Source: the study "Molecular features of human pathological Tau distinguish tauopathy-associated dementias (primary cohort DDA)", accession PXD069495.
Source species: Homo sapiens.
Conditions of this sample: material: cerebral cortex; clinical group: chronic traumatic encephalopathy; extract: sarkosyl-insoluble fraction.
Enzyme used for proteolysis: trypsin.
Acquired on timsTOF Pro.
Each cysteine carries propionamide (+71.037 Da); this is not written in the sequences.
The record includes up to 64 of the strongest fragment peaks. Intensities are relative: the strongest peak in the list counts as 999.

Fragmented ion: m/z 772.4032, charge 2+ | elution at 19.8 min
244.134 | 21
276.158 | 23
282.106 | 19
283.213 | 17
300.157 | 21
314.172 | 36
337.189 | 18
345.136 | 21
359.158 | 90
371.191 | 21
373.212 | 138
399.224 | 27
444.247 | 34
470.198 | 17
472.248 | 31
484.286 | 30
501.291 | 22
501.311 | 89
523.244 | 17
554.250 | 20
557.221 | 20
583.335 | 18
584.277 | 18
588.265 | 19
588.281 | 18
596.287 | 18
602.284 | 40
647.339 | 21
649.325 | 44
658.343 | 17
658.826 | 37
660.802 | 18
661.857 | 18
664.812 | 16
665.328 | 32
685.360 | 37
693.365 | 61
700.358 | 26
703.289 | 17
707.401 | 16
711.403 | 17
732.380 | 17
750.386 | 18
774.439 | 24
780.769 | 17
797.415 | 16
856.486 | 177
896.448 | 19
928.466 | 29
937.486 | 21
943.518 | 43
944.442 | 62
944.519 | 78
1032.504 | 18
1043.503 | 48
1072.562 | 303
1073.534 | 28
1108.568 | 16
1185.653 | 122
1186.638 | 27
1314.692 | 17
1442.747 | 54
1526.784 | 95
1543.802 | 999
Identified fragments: y2 = 276.158; int AEI = 314.172; b4 = 359.158; int GAEI = 371.191; y3 = 373.212; a5 = 444.247; b5 = 472.248; y4-NH3 = 484.286; y4 = 501.311; y5-NH3 = 583.335; y12-NH3++ = 649.325; y13++ = 693.365; y6-NH3 = 711.403; y8 = 856.486; y9 = 943.518; b10 = 944.442; b11 = 1043.503; y10 = 1072.562; y11 = 1185.653; y12 = 1314.692; y14 = 1442.747; p = 1543.802
Peptide: TGAEIESGAQVKPEK (secure)
PTMs: none
Monoisotopic mass: 1542.7890 Da
Mass error: +1.9 ppm
Share of listed intensity explained: 70%
Bonds covered: 11 of 14
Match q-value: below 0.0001
Protein's organism: Homo sapiens